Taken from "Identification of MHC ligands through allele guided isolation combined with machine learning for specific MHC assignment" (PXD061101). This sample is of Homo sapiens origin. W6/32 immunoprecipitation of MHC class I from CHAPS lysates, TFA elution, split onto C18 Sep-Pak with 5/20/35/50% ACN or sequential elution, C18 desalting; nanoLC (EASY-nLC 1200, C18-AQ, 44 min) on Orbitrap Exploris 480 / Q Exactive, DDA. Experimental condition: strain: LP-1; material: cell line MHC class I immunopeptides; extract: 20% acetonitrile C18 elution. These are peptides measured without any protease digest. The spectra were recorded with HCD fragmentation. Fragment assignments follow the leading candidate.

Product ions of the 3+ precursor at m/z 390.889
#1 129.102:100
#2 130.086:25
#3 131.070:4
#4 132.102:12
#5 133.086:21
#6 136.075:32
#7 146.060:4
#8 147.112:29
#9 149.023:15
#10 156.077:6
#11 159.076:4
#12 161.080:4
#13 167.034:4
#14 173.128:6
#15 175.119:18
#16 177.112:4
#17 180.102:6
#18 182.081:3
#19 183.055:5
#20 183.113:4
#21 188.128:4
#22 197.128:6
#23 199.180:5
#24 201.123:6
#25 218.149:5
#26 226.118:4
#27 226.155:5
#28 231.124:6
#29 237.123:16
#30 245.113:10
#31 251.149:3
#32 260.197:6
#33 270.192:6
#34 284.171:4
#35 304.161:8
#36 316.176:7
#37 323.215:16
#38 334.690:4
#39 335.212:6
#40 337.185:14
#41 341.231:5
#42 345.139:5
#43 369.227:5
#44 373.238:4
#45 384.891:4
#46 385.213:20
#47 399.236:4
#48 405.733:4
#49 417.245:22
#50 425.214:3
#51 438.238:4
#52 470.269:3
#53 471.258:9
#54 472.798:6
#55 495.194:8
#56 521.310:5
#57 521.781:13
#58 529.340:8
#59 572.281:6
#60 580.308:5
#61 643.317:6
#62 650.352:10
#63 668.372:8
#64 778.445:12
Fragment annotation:
147.112  y1+
260.197  y2+
778.445  y6+
471.258  y7++
521.781  y8++
521.310  b4+
650.352  b5+
129.102  y1-H2O+
130.086  y1-NH3+
385.213  parent-NH3+++
136.075  immonium Y
Peptide call: KTYKENFLK
Confidence: near certain
Lower-ranked matches: nothing close
Elemental formula: C55H87N13O15; Share of listed intensity explained: 42%; Backbone bonds with an ion: 7 of 8; Source protein: Ubiquitin carboxyl-terminal hydrolase 39 (USP39, Q53GS9); Residues: 431-439; Protein's organism: Homo sapiens; Residues whose order the peaks leave open: N6-F7